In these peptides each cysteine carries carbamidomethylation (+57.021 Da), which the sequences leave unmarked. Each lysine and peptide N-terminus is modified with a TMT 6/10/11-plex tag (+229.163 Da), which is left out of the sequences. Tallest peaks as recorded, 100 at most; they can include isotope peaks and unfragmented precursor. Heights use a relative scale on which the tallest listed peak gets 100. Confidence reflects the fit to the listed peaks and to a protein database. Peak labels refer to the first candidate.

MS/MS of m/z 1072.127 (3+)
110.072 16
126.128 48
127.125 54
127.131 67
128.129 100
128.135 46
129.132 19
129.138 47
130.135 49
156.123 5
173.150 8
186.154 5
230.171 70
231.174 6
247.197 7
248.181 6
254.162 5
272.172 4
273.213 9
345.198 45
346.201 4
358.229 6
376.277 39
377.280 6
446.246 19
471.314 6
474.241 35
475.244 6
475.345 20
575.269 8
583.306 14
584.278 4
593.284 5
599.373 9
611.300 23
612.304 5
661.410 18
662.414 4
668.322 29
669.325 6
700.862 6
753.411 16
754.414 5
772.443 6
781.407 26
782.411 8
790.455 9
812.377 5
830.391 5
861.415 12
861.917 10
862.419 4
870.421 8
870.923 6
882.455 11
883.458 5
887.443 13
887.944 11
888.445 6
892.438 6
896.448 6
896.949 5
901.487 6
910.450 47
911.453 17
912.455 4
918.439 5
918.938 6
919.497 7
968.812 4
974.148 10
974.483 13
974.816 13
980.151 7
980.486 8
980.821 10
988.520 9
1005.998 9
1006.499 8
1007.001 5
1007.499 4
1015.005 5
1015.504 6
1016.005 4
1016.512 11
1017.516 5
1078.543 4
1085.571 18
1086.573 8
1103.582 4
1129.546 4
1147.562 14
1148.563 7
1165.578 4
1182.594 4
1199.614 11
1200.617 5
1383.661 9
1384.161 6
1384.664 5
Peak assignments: 376.277 = y1, 475.345 = y2, 661.410 = y4, 790.455 = y5, 919.497 = y6, 345.198 = b1, 474.241 = b2, 611.300 = b3, 668.322 = b4, 781.407 = b5, 910.450 = b6, 1078.543 = b8, 772.443 = y5-H2O, 901.487 = y6-H2O, 988.520 = y7-H3PO4, 1085.571 = y8-H3PO4, 1199.614 = y9-H3PO4, 593.284 = b3-H2O, 892.438 = b6-H2O, 1147.562 = b9-H3PO4, 700.862 = b11-H3PO4²⁺, 446.246 = a2, 583.306 = a3, 753.411 = a5, 882.455 = a6, 254.162 = int(PR), 110.072 = imm. H, 230.171 = whole tag, 126.128 = tag reporter, 127.125 = tag reporter, 127.131 = tag reporter, 128.129 = tag reporter, 128.135 = tag reporter, 129.132 = tag reporter, 129.138 = tag reporter, 130.135 = tag reporter, 231.174 = whole tag iso1, 346.201 = b1 iso1, 377.280 = y1 iso1, 475.244 = b2 iso1, 612.304 = b3 iso1, 662.414 = y4 iso1, 669.325 = b4 iso1, 754.414 = a5 iso1, 782.411 = b5 iso1, 883.458 = a6 iso1, 911.453 = b6 iso1, 912.455 = b6 iso2, 1086.573 = y8-H3PO4 iso1, 1148.563 = b9-H3PO4 iso1, 1200.617 = y9-H3PO4 iso1
Assignment: DEHGLEPAS[+79.9663]PRHS[+79.9663]DNPS[+79.9663]EEGEVK, almost certain, 99%
Modified residues: phosphorylation on S9, phosphorylation on S13 and phosphorylation on S17; Formula: C119[13C]8H201N34[15N]2O55P3; Backbone bonds with an ion: 12 of 22; Source protein: Chromodomain-helicase-DNA-binding protein 2 (Chd2, E9PZM4); Order not fixed by the main ion series: P7-A8, S9-S17, G20-E21

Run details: Sample organism: Mus musculus. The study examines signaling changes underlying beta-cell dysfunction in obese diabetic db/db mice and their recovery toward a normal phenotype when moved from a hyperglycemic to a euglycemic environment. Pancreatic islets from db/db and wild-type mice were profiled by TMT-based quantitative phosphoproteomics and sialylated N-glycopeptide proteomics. Sample details: strain: C57BL/6J; material: pancreatic islets.